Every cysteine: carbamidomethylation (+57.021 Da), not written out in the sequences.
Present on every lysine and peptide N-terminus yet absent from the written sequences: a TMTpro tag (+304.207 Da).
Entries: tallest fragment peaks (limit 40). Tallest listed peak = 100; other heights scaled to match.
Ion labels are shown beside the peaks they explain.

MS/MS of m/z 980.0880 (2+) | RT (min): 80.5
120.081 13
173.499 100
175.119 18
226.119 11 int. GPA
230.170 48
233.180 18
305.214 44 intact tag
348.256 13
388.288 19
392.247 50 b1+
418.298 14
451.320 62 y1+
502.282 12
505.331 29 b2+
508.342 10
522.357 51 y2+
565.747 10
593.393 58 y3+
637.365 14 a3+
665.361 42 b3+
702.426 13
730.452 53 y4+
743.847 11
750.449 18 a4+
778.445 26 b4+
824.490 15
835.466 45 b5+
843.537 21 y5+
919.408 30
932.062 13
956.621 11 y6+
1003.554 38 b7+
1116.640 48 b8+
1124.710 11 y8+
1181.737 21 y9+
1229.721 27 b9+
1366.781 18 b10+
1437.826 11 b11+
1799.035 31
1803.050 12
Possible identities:
- SLCLGPALIHAAK 0.99
Monoisotopic mass: 1958.1632 Da | Precursor mass error: -0.9 ppm | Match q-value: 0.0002 | Protein: Succinate dehydrogenase cytochrome b560 subunit, mitochondrial (Sdhc, F7FI92) | Residues: 105-117 | Taxon: Rattus norvegicus | Precursor neutral mass: 1958.161 Da

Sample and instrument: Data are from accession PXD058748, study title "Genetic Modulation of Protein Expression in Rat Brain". The sample was obtained from Rattus norvegicus. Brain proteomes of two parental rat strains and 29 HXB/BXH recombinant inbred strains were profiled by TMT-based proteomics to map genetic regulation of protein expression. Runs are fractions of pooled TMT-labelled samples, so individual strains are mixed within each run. The sample: material: whole brain. Proteolysis: trypsin. Tandem mass spectra were obtained on Orbitrap Fusion by means of HCD fragmentation.